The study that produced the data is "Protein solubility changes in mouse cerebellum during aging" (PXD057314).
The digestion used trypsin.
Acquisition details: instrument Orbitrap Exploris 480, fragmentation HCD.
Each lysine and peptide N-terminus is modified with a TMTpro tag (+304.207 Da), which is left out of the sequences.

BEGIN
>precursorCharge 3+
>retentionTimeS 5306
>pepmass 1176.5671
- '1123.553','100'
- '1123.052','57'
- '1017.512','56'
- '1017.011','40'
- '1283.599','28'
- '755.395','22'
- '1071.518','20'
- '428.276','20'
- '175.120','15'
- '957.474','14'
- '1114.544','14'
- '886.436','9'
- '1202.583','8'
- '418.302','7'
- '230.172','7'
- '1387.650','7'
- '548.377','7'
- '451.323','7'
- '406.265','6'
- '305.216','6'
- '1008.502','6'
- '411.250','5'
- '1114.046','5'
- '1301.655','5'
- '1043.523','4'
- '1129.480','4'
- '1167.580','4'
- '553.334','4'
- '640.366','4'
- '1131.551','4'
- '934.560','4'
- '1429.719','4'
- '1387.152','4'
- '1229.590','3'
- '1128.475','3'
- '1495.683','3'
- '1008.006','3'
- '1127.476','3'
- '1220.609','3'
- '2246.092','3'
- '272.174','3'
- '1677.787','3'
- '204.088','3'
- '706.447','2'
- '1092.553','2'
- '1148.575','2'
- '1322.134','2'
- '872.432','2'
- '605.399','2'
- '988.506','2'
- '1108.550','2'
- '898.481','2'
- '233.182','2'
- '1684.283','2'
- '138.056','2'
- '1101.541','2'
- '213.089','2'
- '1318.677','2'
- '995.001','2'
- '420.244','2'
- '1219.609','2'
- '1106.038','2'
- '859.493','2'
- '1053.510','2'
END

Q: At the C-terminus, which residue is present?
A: Arginine, symbol R.

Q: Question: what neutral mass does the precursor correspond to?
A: 3526.679 Da, calculated as (m/z − 1.00728) × 3.

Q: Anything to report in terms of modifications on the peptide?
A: No, none to report.

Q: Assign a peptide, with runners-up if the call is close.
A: TFSDMANPDPDGSQNSLQVASTATSSGEPRR (0.99)

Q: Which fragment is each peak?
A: 175.120 [y1], 213.089 [internal PD], 305.216 [cleaved tag], 406.265 [b1], 411.250 [y3-NH3], 428.276 [y3], 553.334 [b2], 640.366 [b3], 755.395 [b4], 872.432 [y8-NH3], 886.436 [b5], 957.474 [b6], 988.506 [y19 2+], 1008.006 [y20-H2O 2+], 1008.502 [y20-NH3 2+], 1017.011 [y20 2+], 1017.512 [y20 2+ isotope], 1043.523 [y10-H2O], 1053.510 [b7-H2O], 1071.518 [b7], 1114.046 [y22-H2O 2+], 1114.544 [y22-NH3 2+], 1123.052 [y22 2+], 1123.553 [y22 2+ isotope], 1131.551 [y11-NH3], 1148.575 [y11], 1202.583 [y12-NH3], 1219.609 [y12], 1220.609 [y12 isotope], 1283.599 [b9], 1301.655 [y13-NH3], 1318.677 [y13], 1387.152 [y27 2+], 1387.650 [y27 2+ isotope], 1429.719 [y14-NH3], 1495.683 [b11]

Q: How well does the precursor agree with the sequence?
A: Against the calculated m/z of 1176.5591, the error is +6.8 ppm.

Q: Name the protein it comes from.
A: Membrane-associated phosphatidylinositol transfer protein 1 (Pitpnm1, O35954), residues 632 to 662.

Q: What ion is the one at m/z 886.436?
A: Ion b5 is the peak at m/z 886.436: the first 5 residues (TFSDM), charge 1+.